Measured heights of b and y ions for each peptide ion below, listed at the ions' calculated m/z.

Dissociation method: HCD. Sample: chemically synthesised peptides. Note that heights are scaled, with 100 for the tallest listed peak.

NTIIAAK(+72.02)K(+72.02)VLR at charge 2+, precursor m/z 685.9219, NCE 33
175.1190 <14> y1
216.0979 <31> b2
288.2030 <8> y2
329.1819 <24> b3
387.2714 <5> y3
394.2554 <1> y5 2+
429.7740 <1> y6 2+
442.2660 <5> b4
465.2926 <1> y7 2+
513.3031 <1> b5
521.8346 <1> y8 2+
584.3402 <1> b6
587.3875 <12> y4
784.4564 <1> b7
787.5036 <18> y5
858.5407 <40> y6
929.5778 <100> y7
1042.6619 <95> y8
1155.7460 <25> y9

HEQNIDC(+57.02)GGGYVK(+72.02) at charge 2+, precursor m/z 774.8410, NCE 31
110.0706 <33> imm(H)
219.1339 <100> y1
267.1088 <7> b2
318.2024 <62> y2
395.1674 <6> b3
406.6840 <2> y7 2+
481.2657 <1> y3
506.2011 <3> b9 2+
509.2103 <7> b4
534.7118 <2> b10 2+
616.2435 <1> b11 2+
622.2944 <15> b5
641.7902 <1> y11 2+
737.3213 <18> b6
897.3519 <1> b7
927.3876 <4> y8
954.3734 <4> b8
1011.3949 <2> b9
1068.4164 <1> b10

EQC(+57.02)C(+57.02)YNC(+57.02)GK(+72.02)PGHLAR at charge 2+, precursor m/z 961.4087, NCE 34
175.1190 <12> y1
246.1561 <13> y2
258.1085 <7> b2
359.2401 <11> y3
418.1391 <1> b3
496.2990 <7> y4
553.3205 <6> y5
650.3733 <100> y6
850.4894 <7> y7
855.2760 <1> b6
907.5108 <24> y8

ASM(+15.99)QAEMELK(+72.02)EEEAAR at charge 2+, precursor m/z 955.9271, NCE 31
159.0764 <19> b2
175.1190 <100> y1
246.1561 <13> y2
306.1118 <28> b3
317.1932 <58> y3
446.2358 <33> y4
505.2075 <51> b5
575.2784 <28> y5
634.2501 <23> b6
704.3210 <71> y6
739.3456 <49> y12 2+
765.2906 <3> b7
833.3528 <5> b14 2+
904.4371 <45> y7
1007.4172 <7> b9
1017.5211 <62> y8
1146.5637 <18> y9
1277.6042 <60> y10
1406.6467 <46> y11
1477.6840 <25> y12
1605.7424 <7> y13

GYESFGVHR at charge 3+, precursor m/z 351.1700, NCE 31
156.5926 <5> y2 2+
175.1190 <45> y1
206.1268 <4> y3 2+
221.0921 <20> b2
234.6375 <20> y4 2+
308.1717 <44> y5 2+
312.1779 <63> y2
350.1347 <1> b3
351.6877 <26> y6 2+
411.2463 <20> y3
416.2090 <25> y7 2+
437.1667 <1> b4
468.2677 <100> y4
497.7407 <1> y8 2+
584.2351 <1> b5
615.3362 <31> y5
702.3682 <10> y6
831.4108 <1> y7

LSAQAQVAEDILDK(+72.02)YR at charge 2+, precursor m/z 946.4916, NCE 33
175.1190 <15> y1
201.1234 <15> b2
272.1605 <5> b3
338.1823 <11> y2
400.2191 <12> b4
471.2562 <13> b5
538.2984 <35> y3
599.3148 <5> b6
653.3253 <14> y4
698.3832 <3> b7
766.4094 <14> y5
879.4935 <28> y6
994.5204 <28> y7
1013.4898 <2> b10
1123.5630 <26> y8
1194.6001 <100> y9
1293.6685 <54> y10
1421.7271 <33> y11
1492.7642 <34> y12
1620.8228 <2> y13

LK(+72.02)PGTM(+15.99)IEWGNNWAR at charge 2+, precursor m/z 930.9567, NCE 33
175.1190 <27> y1
246.1561 <10> y2
314.2074 <42> b2
432.2354 <8> y3
546.2783 <9> y4
660.3212 <10> y5
717.3427 <58> y6
774.3566 <100> y13 2+
829.4488 <3> b7
874.4147 <5> y14 2+
903.4220 <83> y7
1032.4646 <81> y8
1145.5487 <42> y9
1292.5841 <11> y10
1393.6317 <3> y11
1450.6532 <13> y12
1547.7059 <51> y13

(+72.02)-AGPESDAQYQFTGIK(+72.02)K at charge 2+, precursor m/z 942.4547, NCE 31
144.0655 <5> b1
147.1128 <31> y1
201.0870 <8> b2
298.1397 <35> b3
347.2289 <100> y2
427.1823 <56> b4
460.3130 <12> y3
514.2144 <24> b5
517.3344 <54> y4
618.3821 <53> y5
629.2413 <23> b6
700.2784 <32> b7
729.3672 <3> y12 2+
765.4505 <53> y6
828.3370 <4> b8
842.4149 <11> y14 2+
869.4020 <2> b15 2+
893.5091 <41> y7
991.4003 <8> b9
1056.5724 <50> y8
1119.4589 <1> b10
1184.6310 <22> y9
1255.6681 <24> y10
1266.5273 <2> b11
1367.5750 <4> b12
1370.6951 <17> y11
1457.7271 <21> y12
1537.6805 <1> b14
1586.7697 <1> y13

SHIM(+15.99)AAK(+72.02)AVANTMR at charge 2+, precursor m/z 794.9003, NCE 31
175.1190 <40> y1
225.0982 <100> b2
306.1594 <3> y2
338.1823 <50> b3
407.2071 <5> y3
485.2177 <15> b4
521.2501 <10> y4
556.2548 <8> b5
592.2872 <13> y5
626.3129 <3> y11 2+
627.2919 <6> b6
642.3243 <1> b12 2+
691.3556 <10> y6
751.3843 <20> y13 2+
762.3927 <33> y7
827.4080 <4> b7
898.4451 <3> b8
962.5088 <17> y8
997.5135 <2> b9
1033.5459 <33> y9
1068.5507 <1> b10
1104.5830 <15> y10
1251.6184 <24> y11
1364.7025 <13> y12
1414.6818 <1> b13

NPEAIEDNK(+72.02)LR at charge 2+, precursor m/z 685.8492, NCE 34
175.1190 <100> y1
212.1030 <22> b2
288.2030 <16> y2
341.1456 <12> b3
412.1827 <10> b4
488.3191 <11> y3
525.2667 <13> b5

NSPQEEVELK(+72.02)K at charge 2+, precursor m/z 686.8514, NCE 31
147.1128 <23> y1
202.0822 <14> b2
299.1350 <4> b3
347.2289 <24> y2
460.3130 <14> y3
537.7875 <1> y8 2+
586.3139 <100> y9 2+
589.3555 <13> y4
629.8299 <9> y10 2+
685.2787 <1> b6
688.4240 <13> y5
784.3472 <1> b7
817.4666 <11> y6
913.3898 <1> b8
946.5092 <29> y7
1074.5677 <11> y8
1171.6205 <18> y9
1258.6525 <1> y10

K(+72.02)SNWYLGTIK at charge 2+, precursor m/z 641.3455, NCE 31
147.1128 <100> y1
260.1969 <85> y2
288.1554 <25> b2
361.2445 <4> y3
402.1983 <24> b3
418.2660 <28> y4
432.7162 <1> b6 2+
440.7500 <1> y7 2+
511.7507 <1> b8 2+
531.3501 <48> y5
541.2875 <3> y9 2+
568.2928 <9> b9 2+
588.2776 <8> b4
694.4134 <28> y6
751.3409 <2> b5
880.4927 <21> y7
921.4465 <1> b7
994.5356 <26> y8
1081.5676 <22> y9
1135.5782 <1> b9

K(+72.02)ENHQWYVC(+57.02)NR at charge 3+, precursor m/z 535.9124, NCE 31
175.1190 <99> y1
274.6341 <7> y4 2+
289.1619 <55> y2
330.1660 <17> b2
355.1668 <49> b5 2+
444.2089 <37> b3
448.2065 <31> b6 2+
529.7382 <2> b7 2+
548.2609 <24> y4
579.2723 <5> b8 2+
581.2678 <72> b4
659.2877 <5> b9 2+
709.3264 <100> b5
895.4057 <59> b6
1058.4690 <15> b7
1157.5375 <2> b8